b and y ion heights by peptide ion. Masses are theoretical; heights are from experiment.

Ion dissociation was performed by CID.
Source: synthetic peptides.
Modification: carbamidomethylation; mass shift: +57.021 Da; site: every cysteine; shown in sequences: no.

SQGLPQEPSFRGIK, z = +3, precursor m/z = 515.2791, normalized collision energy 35
147.113	1 (y1)
159.113	1 (y3 2+)
216.098	8 (b2)
237.163	1 (y4 2+)
260.197	1 (y2)
273.119	3 (b3)
310.698	1 (y5 2+)
317.218	1 (y3)
354.214	1 (y6 2+)
386.203	5 (b4)
402.740	2 (y7 2+)
467.261	1 (y8 2+)
483.256	1 (b5)
531.291	1 (y9 2+)
579.817	26 (y10 2+)
611.315	1 (b6)
614.309	1 (b11 2+)
620.388	1 (y5)
636.359	4 (y11 2+)
664.870	100 (y12 2+)
699.362	1 (b13 2+)
707.420	1 (y6)
728.899	1 (y13 2+)
740.357	1 (b7)
804.473	1 (y7)
933.515	1 (y8)
1061.574	1 (y9)

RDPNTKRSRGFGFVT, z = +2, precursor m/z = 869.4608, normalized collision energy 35
272.135	37 (b2)
366.202	1 (y3)
369.188	1 (b3)
392.211	1 (y7 2+)
423.224	1 (y4)
434.741	1 (b7 2+)
478.257	1 (b8 2+)
483.231	2 (b4)
556.308	6 (b9 2+)
570.292	2 (y5)
577.825	1 (y10 2+)
584.279	1 (b5)
584.818	1 (b10 2+)
627.314	2 (y6)
628.349	1 (y11 2+)
658.353	1 (b11 2+)
685.370	1 (y12 2+)
712.374	8 (b6)
733.897	100 (y13 2+)
760.397	6 (b13 2+)
791.410	39 (y14 2+)
809.932	15 (b14 2+)
870.447	1 (y8)
955.507	1 (b8)
1026.548	1 (y9)
1111.608	1 (b9)
1154.643	1 (y10)
1255.691	4 (y11)
1315.698	1 (b11)
1369.734	1 (y12)
1466.786	65 (y13)
1519.788	1 (b13)
1581.813	1 (y14)

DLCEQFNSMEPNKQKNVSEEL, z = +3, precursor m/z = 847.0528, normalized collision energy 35
261.145	2 (y2)
389.149	11 (b3)
390.187	3 (y3)
477.219	4 (y4)
518.192	9 (b4)
576.288	2 (y5)
643.341	47 (y11 2+)
646.250	13 (b5)
690.330	5 (y6)
707.862	19 (y12 2+)
773.383	22 (y13 2+)
793.319	28 (b6)
797.337	34 (b13 2+)
816.898	29 (y14 2+)
818.425	11 (y7)
861.367	3 (b14 2+)
873.920	41 (y15 2+)
907.361	5 (b7)
925.414	4 (b15 2+)
946.484	12 (y8)
947.454	62 (y16 2+)
982.435	4 (b16 2+)
994.393	7 (b8)
1011.483	49 (y17 2+)
1031.970	19 (b17 2+)
1074.579	4 (y9)
1076.005	100 (y18 2+)
1125.434	8 (b9)
1140.007	59 (b19 2+)
1156.020	84 (y19 2+)
1204.528	46 (b20 2+)
1212.562	1 (y20 2+)
1254.477	15 (b10)
1285.675	1 (y11)
1351.529	2 (b11)
1414.717	1 (y12)
1465.572	1 (b12)
1593.667	1 (b13)
1721.726	1 (b14)

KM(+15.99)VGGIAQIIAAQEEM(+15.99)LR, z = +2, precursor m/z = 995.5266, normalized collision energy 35
288.203	1 (y2)
375.206	1 (b3)
432.228	1 (b4)
435.238	1 (y3)
489.249	1 (b5)
514.302	1 (b10 2+)
564.281	1 (y4)
585.339	1 (b12 2+)
595.316	1 (y10 2+)
602.333	1 (b6)
649.368	1 (b13 2+)
659.345	1 (y11 2+)
673.370	1 (b7)
693.324	1 (y5)
751.406	1 (y13 2+)
778.411	1 (b15 2+)
801.429	1 (b8)
808.427	1 (y15 2+)
821.382	3 (y6)
892.419	4 (y7)
908.471	1 (b17 2+)
914.513	2 (b9)
931.479	22 (y17 2+)
963.456	100 (y8)
1027.597	2 (b10)
1076.541	6 (y9)
1098.634	2 (b11)
1169.671	1 (b12)
1189.625	3 (y10)
1297.730	1 (b13)
1317.683	3 (y11)
1388.720	5 (y12)
1426.772	1 (b14)
1501.804	1 (y13)
1555.815	1 (b15)
1558.826	1 (y14)
1615.847	1 (y15)
1702.850	1 (b16)
1714.916	1 (y16)
1815.934	1 (b17)
1861.951	1 (y17)